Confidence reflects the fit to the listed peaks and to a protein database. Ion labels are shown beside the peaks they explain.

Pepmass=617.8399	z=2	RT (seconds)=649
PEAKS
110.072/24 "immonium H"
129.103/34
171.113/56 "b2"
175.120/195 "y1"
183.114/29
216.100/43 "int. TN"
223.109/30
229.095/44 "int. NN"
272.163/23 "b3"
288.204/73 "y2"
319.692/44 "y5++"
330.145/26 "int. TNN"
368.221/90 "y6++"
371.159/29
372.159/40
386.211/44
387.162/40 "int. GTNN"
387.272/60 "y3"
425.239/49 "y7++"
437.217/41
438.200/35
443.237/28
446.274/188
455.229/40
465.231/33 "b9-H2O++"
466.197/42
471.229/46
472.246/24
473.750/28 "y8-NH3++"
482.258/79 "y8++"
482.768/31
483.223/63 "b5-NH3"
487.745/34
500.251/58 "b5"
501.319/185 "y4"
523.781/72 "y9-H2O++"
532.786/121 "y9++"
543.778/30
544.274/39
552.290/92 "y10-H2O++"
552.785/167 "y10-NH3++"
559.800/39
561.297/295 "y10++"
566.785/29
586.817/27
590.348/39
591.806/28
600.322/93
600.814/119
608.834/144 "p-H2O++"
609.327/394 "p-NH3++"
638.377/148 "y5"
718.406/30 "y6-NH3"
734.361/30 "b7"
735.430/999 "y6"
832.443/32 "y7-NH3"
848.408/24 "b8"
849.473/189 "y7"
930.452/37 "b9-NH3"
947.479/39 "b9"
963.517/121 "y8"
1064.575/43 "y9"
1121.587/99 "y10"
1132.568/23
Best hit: IGTNNPHNVLR
Confidence: confident, 99%
Elemental formula: C52H87N19O16
Monoisotopic mass: 1233.6578 Da
Backbone bonds with an ion: 10 of 10
From protein: Small ribosomal subunit protein uS5 (rpsE, A0A4P6HNS7)
Protein positions: 126-136
Observed mass: 1233.665 Da
Peptide ends: one end was not made by the enzyme
Order not shown by the fragments: none

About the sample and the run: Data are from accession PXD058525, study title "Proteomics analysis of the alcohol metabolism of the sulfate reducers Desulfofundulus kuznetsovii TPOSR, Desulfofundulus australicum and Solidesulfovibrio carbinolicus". Sample details: material: cells; genotype: wild type; treatment: electron donor: ethanol; dose: 20 mM; medium: sulfate basal medium with cobalt and vitamin B12; time: mid-exponential phase. Proteins were subjected to digestion with trypsin. For these measurements the instrument was Orbitrap Exploris 480 and fragmentation was done by HCD.